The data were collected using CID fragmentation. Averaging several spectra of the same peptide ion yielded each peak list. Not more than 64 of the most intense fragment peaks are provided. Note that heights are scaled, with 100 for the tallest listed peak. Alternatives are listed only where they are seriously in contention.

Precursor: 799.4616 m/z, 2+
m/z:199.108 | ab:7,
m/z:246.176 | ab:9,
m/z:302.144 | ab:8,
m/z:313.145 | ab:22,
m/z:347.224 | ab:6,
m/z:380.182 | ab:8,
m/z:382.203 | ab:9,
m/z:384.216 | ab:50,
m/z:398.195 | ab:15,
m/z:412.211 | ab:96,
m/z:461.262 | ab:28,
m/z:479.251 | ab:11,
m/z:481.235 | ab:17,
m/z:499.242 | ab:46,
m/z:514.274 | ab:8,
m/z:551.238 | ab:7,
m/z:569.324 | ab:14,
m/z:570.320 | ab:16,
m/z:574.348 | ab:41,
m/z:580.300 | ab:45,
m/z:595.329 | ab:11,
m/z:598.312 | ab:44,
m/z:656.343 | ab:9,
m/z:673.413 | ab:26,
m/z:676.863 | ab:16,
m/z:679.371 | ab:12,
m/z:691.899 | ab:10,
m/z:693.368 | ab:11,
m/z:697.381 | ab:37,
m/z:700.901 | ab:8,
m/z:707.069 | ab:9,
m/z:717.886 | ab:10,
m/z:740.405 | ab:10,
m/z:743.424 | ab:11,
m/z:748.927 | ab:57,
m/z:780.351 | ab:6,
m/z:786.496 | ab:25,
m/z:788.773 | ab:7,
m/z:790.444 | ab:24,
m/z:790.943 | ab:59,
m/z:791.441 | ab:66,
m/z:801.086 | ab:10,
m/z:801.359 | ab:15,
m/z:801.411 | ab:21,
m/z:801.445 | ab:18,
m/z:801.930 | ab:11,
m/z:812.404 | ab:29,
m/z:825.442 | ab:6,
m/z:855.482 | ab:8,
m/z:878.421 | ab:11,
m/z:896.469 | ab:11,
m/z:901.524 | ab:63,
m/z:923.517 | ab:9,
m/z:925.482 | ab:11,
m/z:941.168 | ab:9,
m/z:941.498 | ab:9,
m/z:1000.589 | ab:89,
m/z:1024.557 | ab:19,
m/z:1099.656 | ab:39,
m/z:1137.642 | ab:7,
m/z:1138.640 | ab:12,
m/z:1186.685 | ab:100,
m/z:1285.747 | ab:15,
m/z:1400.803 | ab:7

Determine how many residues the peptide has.
It has 15 residues.

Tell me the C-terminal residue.
K, lysine.

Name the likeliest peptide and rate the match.
TPNVSVVDLVINTVK, very high

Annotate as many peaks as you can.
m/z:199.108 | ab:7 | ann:b2,
m/z:246.176 | ab:9 | ann:y2,
m/z:302.144 | ab:8 | ann:n/a,
m/z:313.145 | ab:22 | ann:b3,
m/z:347.224 | ab:6 | ann:y3,
m/z:380.182 | ab:8 | ann:n/a,
m/z:382.203 | ab:9 | ann:n/a,
m/z:384.216 | ab:50 | ann:a4,
m/z:398.195 | ab:15 | ann:PNVS internal,
m/z:412.211 | ab:96 | ann:b4,
m/z:461.262 | ab:28 | ann:y4,
m/z:479.251 | ab:11 | ann:n/a,
m/z:481.235 | ab:17 | ann:b5-H2O,
m/z:499.242 | ab:46 | ann:b5,
m/z:514.274 | ab:8 | ann:n/a,
m/z:551.238 | ab:7 | ann:n/a,
m/z:569.324 | ab:14 | ann:n/a,
m/z:570.320 | ab:16 | ann:a6,
m/z:574.348 | ab:41 | ann:y5,
m/z:580.300 | ab:45 | ann:b6-H2O,
m/z:595.329 | ab:11 | ann:n/a,
m/z:598.312 | ab:44 | ann:b6,
m/z:656.343 | ab:9 | ann:n/a,
m/z:673.413 | ab:26 | ann:y6,
m/z:676.863 | ab:16 | ann:n/a,
m/z:679.371 | ab:12 | ann:b7-H2O,
m/z:691.899 | ab:10 | ann:n/a,
m/z:693.368 | ab:11 | ann:n/a,
m/z:697.381 | ab:37 | ann:b7,
m/z:700.901 | ab:8 | ann:n/a,
m/z:707.069 | ab:9 | ann:n/a,
m/z:717.886 | ab:10 | ann:n/a,
m/z:740.405 | ab:10 | ann:y14-NH3++,
m/z:743.424 | ab:11 | ann:n/a,
m/z:748.927 | ab:57 | ann:y14++,
m/z:780.351 | ab:6 | ann:n/a,
m/z:786.496 | ab:25 | ann:y7,
m/z:788.773 | ab:7 | ann:n/a,
m/z:790.444 | ab:24 | ann:p-H2O++,
m/z:790.943 | ab:59 | ann:p-NH3++,
m/z:791.441 | ab:66 | ann:p-NH3++ 13C,
m/z:801.086 | ab:10 | ann:n/a,
m/z:801.359 | ab:15 | ann:n/a,
m/z:801.411 | ab:21 | ann:n/a,
m/z:801.445 | ab:18 | ann:n/a,
m/z:801.930 | ab:11 | ann:n/a,
m/z:812.404 | ab:29 | ann:b8,
m/z:825.442 | ab:6 | ann:n/a,
m/z:855.482 | ab:8 | ann:n/a,
m/z:878.421 | ab:11 | ann:n/a,
m/z:896.469 | ab:11 | ann:n/a,
m/z:901.524 | ab:63 | ann:y8,
m/z:923.517 | ab:9 | ann:n/a,
m/z:925.482 | ab:11 | ann:b9,
m/z:941.168 | ab:9 | ann:n/a,
m/z:941.498 | ab:9 | ann:n/a,
m/z:1000.589 | ab:89 | ann:y9,
m/z:1024.557 | ab:19 | ann:b10,
m/z:1099.656 | ab:39 | ann:y10,
m/z:1137.642 | ab:7 | ann:b11,
m/z:1138.640 | ab:12 | ann:n/a,
m/z:1186.685 | ab:100 | ann:y11,
m/z:1285.747 | ab:15 | ann:y12,
m/z:1400.803 | ab:7 | ann:n/a

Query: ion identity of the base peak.
The peak at m/z 1186.685 is y11: the last 11 residues (SVVDLVINTVK), charge 1+.